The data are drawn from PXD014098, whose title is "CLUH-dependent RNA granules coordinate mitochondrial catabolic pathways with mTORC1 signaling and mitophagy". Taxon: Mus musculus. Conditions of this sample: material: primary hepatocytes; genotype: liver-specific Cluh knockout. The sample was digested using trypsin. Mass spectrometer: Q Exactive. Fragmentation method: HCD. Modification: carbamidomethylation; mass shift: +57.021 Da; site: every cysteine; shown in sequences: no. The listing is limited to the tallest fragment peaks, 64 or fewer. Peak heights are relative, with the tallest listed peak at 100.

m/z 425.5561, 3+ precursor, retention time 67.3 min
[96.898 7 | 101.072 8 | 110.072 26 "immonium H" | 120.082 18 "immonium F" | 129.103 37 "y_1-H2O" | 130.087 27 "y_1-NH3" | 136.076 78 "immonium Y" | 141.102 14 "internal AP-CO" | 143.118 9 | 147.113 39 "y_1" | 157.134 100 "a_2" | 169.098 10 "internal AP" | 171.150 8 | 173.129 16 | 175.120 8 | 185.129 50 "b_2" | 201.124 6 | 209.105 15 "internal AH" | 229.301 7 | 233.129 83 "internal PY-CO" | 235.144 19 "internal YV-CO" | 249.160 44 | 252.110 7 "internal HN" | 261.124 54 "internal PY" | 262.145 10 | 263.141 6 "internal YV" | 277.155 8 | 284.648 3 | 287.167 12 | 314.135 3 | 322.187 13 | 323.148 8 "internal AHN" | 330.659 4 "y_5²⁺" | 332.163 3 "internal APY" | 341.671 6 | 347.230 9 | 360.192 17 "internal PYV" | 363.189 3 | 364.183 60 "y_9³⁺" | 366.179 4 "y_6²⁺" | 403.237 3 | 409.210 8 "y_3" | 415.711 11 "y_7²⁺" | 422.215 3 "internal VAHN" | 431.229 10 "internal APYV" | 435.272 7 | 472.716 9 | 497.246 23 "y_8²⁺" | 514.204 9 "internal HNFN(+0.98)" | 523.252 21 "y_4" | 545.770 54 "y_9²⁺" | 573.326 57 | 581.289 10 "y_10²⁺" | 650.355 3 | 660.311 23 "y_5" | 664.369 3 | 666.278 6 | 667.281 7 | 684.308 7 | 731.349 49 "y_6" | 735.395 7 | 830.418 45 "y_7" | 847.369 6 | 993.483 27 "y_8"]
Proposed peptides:
1) IAPYVAHNFN(+0.98)K (98%)
Molecular formula: C60H87N15O16; Mass error: +0.7 ppm; Bonds covered: 9 of 10; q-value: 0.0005; Order taken from the database: F9-N10